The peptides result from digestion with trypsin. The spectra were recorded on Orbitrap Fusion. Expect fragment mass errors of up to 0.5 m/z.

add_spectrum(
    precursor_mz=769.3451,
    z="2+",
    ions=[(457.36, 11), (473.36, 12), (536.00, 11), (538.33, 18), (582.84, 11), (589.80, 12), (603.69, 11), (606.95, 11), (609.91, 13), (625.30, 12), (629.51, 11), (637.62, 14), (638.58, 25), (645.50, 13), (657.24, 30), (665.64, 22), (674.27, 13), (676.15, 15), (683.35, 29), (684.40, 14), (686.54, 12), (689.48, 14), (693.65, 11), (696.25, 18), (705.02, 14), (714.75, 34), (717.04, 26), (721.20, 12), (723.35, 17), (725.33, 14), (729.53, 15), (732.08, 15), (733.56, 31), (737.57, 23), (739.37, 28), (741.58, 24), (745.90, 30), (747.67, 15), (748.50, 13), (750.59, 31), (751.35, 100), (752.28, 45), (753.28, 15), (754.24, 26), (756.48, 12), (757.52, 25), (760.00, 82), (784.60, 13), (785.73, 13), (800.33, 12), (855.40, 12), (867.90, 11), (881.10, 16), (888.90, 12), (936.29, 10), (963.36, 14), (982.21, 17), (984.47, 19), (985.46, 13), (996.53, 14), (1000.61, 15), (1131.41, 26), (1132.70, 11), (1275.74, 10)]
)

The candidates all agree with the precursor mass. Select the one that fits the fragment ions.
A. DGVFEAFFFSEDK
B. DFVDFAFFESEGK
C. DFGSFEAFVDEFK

(C)
Matched b and y ion counts: 2 for A, 4 for B and 12 for C.

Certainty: almost certain
Fragment matches: {"760.00": "precursor-H2O++", "683.35": "b6+", "754.24": "b7+", "1131.41": "y9+", "638.58": "y11++", "984.47": "y8+", "538.33": "y4+", "1000.61": "b9+", "684.40": "b6+ isotope", "985.46": "y8+ isotope", "609.91": "y10++", "855.40": "y7+", "1275.74": "y11+"}